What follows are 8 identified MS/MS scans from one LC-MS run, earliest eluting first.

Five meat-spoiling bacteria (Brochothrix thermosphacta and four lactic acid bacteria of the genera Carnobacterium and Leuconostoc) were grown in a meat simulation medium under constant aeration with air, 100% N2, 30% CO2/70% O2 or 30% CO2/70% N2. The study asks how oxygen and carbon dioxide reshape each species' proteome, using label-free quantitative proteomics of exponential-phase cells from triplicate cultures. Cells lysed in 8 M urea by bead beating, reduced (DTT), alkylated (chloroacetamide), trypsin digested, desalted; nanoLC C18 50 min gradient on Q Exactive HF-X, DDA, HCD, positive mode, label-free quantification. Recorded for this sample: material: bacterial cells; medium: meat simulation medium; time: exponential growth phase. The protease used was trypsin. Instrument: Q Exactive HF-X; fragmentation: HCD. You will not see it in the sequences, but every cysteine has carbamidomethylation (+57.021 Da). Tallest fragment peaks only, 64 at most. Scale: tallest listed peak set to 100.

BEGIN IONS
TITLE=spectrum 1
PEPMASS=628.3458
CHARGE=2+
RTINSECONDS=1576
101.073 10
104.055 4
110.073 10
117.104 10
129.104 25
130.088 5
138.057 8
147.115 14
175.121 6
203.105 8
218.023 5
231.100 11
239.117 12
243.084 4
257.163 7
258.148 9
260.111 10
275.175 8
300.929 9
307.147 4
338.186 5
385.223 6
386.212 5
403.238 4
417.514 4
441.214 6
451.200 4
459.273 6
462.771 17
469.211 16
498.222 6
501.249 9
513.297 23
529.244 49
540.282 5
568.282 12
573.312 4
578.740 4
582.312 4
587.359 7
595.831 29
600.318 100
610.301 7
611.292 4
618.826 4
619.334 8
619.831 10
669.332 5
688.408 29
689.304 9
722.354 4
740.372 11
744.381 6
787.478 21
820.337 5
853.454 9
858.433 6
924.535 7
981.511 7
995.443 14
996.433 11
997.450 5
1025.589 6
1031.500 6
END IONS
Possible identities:
1. TETHVTALQQK: 99%
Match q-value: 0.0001
Protein match: DNA repair protein RecN (recN, A0AAW9JNX6)
Fragment ions: {"Imm-Q": 101.073, "Imm-H": 110.073, "y1-H2O": 129.104, "y1-NH3": 130.088, "y1": 147.115, "a2": 203.105, "b2": 231.100, "y2-H2O": 257.163, "y2-NH3": 258.148, "y2": 275.175, "internal THV": 338.186, "y3-H2O": 385.223, "y3-NH3": 386.212, "y3": 403.238, "a4": 441.214, "b4-H2O": 451.200, "y8²⁺": 462.771, "b4": 469.211, "y9²⁺": 513.297, "a5": 540.282, "b5": 568.282, "y5": 587.359, "p-H2O²⁺": 619.334, "p-NH3²⁺": 619.831, "b6": 669.332, "y6": 688.408, "b7-H2O": 722.354, "b7": 740.372, "y7": 787.478, "b8": 853.454, "y8": 924.535, "b9": 981.511, "y9": 1025.589}

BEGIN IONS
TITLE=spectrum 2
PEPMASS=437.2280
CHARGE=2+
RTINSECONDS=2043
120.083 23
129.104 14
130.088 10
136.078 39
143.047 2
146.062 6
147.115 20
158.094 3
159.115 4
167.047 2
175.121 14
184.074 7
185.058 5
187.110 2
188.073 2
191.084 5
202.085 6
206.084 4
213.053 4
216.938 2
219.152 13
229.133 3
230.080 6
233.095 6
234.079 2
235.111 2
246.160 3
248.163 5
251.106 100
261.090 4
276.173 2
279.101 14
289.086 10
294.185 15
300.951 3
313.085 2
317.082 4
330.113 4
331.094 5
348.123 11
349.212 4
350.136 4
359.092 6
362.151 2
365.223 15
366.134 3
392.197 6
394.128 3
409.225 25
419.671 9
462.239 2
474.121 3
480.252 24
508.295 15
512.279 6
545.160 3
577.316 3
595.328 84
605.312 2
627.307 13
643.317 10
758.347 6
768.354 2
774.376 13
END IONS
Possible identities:
1. VFDYTTK: 99%
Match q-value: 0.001
Protein match: NADP-dependent malic enzyme (RAK27_14050, A0AAW9K4X3)
Fragment ions: {"Imm-F": 120.083, "y1-H2O": 129.104, "y1-NH3": 130.088, "Imm-Y": 136.078, "y1": 147.115, "a2": 219.152, "y2": 248.163, "y3": 349.212, "y4": 512.279, "y5": 627.307, "y6": 774.376}
Another precursor seems to contribute: NDYDAFK (2+, m/z 436.70): b2 230.080, y2 294.185, y3 365.223, y4 480.252, y5 643.317, y6 758.347

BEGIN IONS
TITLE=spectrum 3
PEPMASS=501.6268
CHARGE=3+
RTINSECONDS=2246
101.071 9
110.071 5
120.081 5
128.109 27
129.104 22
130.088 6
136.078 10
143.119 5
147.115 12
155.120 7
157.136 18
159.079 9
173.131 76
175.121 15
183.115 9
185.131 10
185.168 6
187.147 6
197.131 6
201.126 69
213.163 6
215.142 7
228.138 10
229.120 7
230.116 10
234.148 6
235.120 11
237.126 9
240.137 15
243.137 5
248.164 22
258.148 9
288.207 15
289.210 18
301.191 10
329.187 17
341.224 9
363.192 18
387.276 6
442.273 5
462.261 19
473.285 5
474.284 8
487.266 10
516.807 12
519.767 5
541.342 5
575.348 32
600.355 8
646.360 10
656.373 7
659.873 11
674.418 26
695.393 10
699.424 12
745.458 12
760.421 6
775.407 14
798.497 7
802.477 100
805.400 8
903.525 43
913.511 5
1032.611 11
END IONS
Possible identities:
1. LAGTQPHVVIGTPGR: 99%
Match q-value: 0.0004
Protein match: DEAD-box ATP-dependent RNA helicase CshB (cshB, A0AAW9K4T5)
Fragment ions: {"Imm-Q": 101.071, "Imm-H": 110.071, "a2": 157.136, "y1": 175.121, "b2": 185.131, "y5": 487.266, "y10²⁺": 516.807, "y6": 600.355, "y13²⁺": 659.873, "y14²⁺": 695.393, "y7": 699.424, "y8": 798.497, "b9": 903.525, "y10": 1032.611}
Another precursor seems to contribute: VTGAVLVDTK (2+, m/z 501.80): y1 147.115, b2 201.126, y2 248.164, b3 258.148, b4 329.187, y3 363.192, y4 462.261, b6 541.342, y5 575.348, y6 674.418, y7 745.458, y8 802.477

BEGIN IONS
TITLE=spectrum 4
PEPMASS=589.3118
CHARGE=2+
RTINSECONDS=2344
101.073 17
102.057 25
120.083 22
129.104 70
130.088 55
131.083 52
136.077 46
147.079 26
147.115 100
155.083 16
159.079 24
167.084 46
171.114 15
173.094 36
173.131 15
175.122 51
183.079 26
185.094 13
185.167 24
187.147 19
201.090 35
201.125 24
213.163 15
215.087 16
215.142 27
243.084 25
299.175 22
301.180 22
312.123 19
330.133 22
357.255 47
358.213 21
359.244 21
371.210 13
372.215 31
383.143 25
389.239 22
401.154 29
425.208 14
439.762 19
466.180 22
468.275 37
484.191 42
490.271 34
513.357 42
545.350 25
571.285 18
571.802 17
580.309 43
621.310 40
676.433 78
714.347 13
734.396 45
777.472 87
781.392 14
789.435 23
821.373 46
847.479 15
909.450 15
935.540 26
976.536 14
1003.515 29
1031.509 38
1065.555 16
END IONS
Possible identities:
1. (pyro)-QMGTTYRPLK: 99%
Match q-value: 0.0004
Fragment ions: {"Imm-Q": 101.073, "y1-H2O": 129.104, "y1-NH3": 130.088, "Imm-Y": 136.077, "y1": 147.115, "a2": 215.087, "b2": 243.084, "y3": 357.255, "b4-H2O": 383.143, "y6²⁺": 389.239, "b4": 401.154, "y7²⁺": 439.762, "y8²⁺": 468.275, "b5-H2O": 484.191, "y4": 513.357, "p-H2O²⁺": 580.309, "y6": 777.472, "b7": 821.373, "y8": 935.540, "a9": 1003.515, "b9": 1031.509}

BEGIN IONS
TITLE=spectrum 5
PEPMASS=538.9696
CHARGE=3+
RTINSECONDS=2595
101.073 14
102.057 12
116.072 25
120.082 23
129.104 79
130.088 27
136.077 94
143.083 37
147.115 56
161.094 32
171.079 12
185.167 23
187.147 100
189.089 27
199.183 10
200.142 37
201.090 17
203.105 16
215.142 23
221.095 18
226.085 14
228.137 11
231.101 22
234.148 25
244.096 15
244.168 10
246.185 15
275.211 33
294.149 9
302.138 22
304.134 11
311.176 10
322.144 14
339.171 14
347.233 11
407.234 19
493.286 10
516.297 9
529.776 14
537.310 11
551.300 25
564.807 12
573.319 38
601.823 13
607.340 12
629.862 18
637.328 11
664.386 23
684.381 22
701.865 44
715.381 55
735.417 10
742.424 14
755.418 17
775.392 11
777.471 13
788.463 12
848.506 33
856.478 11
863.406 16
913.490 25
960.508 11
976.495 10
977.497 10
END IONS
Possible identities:
1. ENLINDKEQALLSK: 99%
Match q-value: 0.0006
Protein match: DNA polymerase I (polA, A0AAW9K2K1)
Fragment ions: {"Imm-Q": 101.073, "a1": 102.057, "y1-H2O": 129.104, "y1-NH3": 130.088, "y1": 147.115, "b2-H2O": 226.085, "y2": 234.148, "b2": 244.096, "b3-H2O": 339.171, "y3": 347.233, "y9²⁺": 516.297, "y10-NH3²⁺": 564.807, "y10²⁺": 573.319, "y11²⁺": 629.862, "y7": 788.463}

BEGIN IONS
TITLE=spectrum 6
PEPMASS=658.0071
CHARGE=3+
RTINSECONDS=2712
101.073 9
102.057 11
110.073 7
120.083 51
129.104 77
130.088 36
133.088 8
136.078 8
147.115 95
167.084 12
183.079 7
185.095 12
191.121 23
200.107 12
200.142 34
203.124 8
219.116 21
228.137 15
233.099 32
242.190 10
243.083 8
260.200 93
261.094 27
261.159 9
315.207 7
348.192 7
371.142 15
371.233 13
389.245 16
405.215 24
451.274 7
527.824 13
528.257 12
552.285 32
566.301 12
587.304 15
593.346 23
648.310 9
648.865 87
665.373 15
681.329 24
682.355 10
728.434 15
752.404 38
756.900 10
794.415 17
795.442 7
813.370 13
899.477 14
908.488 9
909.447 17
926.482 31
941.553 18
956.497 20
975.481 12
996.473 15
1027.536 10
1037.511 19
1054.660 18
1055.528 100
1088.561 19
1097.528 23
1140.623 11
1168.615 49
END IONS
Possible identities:
1. AQKVEGSTGGTGFSLFGSNK: 90%
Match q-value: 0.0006
Protein match: ATP-dependent zinc metalloprotease FtsH (ftsH, A0AAW9K6C1)
Fragment ions: {"Imm-Q": 101.073, "Imm-E": 102.057, "Imm-F": 120.083, "y1-H2O": 129.104, "y1-NH3": 130.088, "y1": 147.115, "b2-NH3": 183.079, "b2": 200.107, "y2": 261.159, "y3": 348.192, "y4": 405.215, "y5": 552.285, "y6": 665.373, "b7-H2O": 682.355, "y7": 752.404, "y8": 899.477, "y9": 956.497, "b12-H2O": 1055.528}

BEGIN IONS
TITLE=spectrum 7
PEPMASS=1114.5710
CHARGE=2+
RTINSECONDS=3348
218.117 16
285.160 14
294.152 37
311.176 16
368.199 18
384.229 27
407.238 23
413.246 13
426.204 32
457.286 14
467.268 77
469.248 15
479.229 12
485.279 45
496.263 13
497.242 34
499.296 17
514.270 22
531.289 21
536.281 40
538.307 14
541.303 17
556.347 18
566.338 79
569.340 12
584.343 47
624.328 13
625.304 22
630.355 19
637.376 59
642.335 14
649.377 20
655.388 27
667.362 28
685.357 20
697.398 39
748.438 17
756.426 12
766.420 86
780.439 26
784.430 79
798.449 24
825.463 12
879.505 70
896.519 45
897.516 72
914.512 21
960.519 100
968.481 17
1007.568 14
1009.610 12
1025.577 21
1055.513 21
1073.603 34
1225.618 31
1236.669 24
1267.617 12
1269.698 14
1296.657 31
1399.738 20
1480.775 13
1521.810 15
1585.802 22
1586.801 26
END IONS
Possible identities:
1. VGTANAQGEYYLPDVIEIM(ox)K via the M+1 peak: 90%
Fragment ions: {"y2": 294.152, "b4-H2O": 311.176, "y3": 407.238, "b5-NH3": 426.204, "b6-H2O": 496.263, "b6-NH3": 497.242, "b6": 514.270, "y4": 536.281, "b7-NH3": 625.304, "b7": 642.335, "y6": 748.438, "y8-CH4SO": 896.519, "y8-CH4SO isotope": 897.516, "y8": 960.519, "y9-CH4SO": 1009.610, "y9": 1073.603, "y10": 1236.669, "b12": 1267.617, "y11": 1399.738, "y13-CH4SO": 1521.810, "y13": 1585.802, "y13 isotope": 1586.801}

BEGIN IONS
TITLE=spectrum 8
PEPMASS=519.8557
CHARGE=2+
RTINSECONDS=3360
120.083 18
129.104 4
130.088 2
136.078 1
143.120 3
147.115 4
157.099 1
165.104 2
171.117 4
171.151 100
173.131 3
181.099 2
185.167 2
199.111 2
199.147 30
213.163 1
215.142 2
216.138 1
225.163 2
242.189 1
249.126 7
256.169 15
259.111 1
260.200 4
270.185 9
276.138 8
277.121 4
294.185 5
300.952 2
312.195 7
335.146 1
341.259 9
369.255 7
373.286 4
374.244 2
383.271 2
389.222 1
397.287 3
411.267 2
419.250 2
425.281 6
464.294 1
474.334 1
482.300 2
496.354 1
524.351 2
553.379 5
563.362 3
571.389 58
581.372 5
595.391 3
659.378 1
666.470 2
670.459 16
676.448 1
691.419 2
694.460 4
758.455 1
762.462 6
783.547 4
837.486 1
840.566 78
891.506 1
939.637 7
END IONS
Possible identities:
1. VVGLVPTLLK: 99%
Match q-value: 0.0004
Protein match: Septation ring formation regulator EzrA (ezrA, A0AAW9JUH8)
Fragment ions: {"y1-H2O": 129.104, "y1-NH3": 130.088, "internal GL-CO": 143.120, "y1": 147.115, "internal VG": 157.099, "internal GL": 171.117, "a2": 171.151, "internal PT-H2O": 181.099, "internal LV-CO": 185.167, "internal PT": 199.111, "b2": 199.147, "internal LV": 213.163, "internal TL": 215.142, "y2-H2O": 242.189, "b3": 256.169, "y2": 260.200, "internal VGL": 270.185, "internal PTL-H2O": 294.185, "internal PTL": 312.195, "a4": 341.259, "b4": 369.255, "y3": 373.286, "y7-H2O²⁺": 383.271, "internal LVPT": 411.267, "internal PTLL": 425.281, "y4": 474.334, "y5-H2O": 553.379, "y5": 571.389, "y6": 670.459, "y7": 783.547, "y8": 840.566, "y9": 939.637}